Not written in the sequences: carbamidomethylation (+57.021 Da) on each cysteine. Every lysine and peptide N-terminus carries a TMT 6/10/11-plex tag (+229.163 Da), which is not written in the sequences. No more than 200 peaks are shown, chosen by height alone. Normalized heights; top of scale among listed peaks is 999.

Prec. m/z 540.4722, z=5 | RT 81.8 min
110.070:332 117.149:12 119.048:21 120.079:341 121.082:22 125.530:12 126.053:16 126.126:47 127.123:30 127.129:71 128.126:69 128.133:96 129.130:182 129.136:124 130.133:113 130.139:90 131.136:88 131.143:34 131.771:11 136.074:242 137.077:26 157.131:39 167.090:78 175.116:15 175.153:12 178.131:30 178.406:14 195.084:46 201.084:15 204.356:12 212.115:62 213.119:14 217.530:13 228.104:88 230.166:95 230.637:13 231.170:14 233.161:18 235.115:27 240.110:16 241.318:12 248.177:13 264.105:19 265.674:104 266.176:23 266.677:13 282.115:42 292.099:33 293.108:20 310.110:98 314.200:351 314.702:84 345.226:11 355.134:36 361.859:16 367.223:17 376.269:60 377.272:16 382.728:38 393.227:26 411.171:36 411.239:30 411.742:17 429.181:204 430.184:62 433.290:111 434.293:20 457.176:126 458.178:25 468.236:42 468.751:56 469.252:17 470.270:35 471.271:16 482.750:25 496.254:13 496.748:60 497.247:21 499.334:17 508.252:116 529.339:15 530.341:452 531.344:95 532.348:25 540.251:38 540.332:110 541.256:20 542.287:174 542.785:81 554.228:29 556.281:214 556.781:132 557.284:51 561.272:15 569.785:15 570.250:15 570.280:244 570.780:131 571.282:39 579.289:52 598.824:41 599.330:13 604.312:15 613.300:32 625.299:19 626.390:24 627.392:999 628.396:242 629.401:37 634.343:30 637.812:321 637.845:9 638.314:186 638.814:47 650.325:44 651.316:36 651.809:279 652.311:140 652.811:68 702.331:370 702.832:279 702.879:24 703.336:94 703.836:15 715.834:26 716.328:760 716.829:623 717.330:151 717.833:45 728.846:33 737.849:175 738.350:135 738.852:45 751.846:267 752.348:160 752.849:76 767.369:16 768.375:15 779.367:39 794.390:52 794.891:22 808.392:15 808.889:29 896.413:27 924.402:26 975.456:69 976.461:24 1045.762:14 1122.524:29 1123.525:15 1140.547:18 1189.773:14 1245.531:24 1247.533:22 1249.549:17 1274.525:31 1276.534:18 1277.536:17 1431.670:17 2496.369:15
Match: YDAAERGFYEALFDGHPPGK, probability 99%
Formula: C119[13C]8H182N28[15N]2O35
Monoisotopic mass: 2697.3593 Da
Matched intensity: 70%
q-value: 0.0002
Precursor neutral mass: 2697.325 Da
Fragment annotation:
imm. H	110.070
imm. F	120.079
imm. F isotope	121.082
tag reporter	126.126
tag reporter	127.123
tag reporter	127.129
tag reporter	128.126
tag reporter	128.133
tag reporter	129.130
tag reporter	129.136
tag reporter	130.133
tag reporter	130.139
tag reporter	131.136
tag reporter	131.143
imm. Y	136.074
imm. Y isotope	137.077
GH-28 internal	167.090
GH internal	195.084
AE internal	201.084
tag ion	230.166
tag ion isotope	231.170
HP internal	235.115
y3^2	265.674
y3^2 isotope	266.176
y3^2 2nd isotope	266.677
YE internal	293.108
DGH internal	310.110
y4^2	314.200
y4^2 isotope	314.702
y8^3	361.859
y1	376.269
y1 isotope	377.272
y5^2	382.728
b1	393.227
y6^2	411.239
y6^2 isotope	411.742
y2	433.290
y2 isotope	434.293
FDGH internal	457.176
FDGH internal isotope	458.178
b6^2	468.236
y7^2	468.751
y7^2 isotope	469.252
b7^2	496.748
b7^2 isotope	497.247
b2	508.252
y3	530.341
y3 isotope	531.344
y3 2nd isotope	532.348
y8^2	542.287
y8^2 isotope	542.785
b8-18^2	561.272
b8^2	570.280
b8^2 isotope	570.780
b8^2 2nd isotope	571.282
b3	579.289
y9^2	598.824
y9^2 isotope	599.330
y4	627.392
y4 isotope	628.396
y4 2nd isotope	629.401
y10^2	634.343
b4	650.325
b9^2	651.809
b9^2 isotope	652.311
b9^2 2nd isotope	652.811
b10^2	716.328
b10^2 isotope	716.829
b10^2 2nd isotope	717.330
b10^2 3rd isotope	717.833
b11^2	751.846
b11^2 isotope	752.348
b11^2 2nd isotope	752.849
b5	779.367
b12^2	808.392
b12^2 isotope	808.889
b7-17	975.456
b7-17 isotope	976.461
b8-17	1122.524
b8-17 isotope	1123.525

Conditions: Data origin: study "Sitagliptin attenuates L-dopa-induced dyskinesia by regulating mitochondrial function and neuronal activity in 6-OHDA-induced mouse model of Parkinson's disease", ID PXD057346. This sample is of Mus musculus origin. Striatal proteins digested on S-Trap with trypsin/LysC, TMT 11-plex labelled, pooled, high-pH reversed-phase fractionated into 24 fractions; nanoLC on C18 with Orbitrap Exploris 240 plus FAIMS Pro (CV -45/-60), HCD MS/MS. Experimental condition: run type: fraction series; material: striatum; mixed conditions: vehicle + L-dopa and sitagliptin + L-dopa; fraction: fraction 03. Proteolytic enzyme: trypsin. Fragment spectra were generated by HCD and measured on Orbitrap Exploris 240.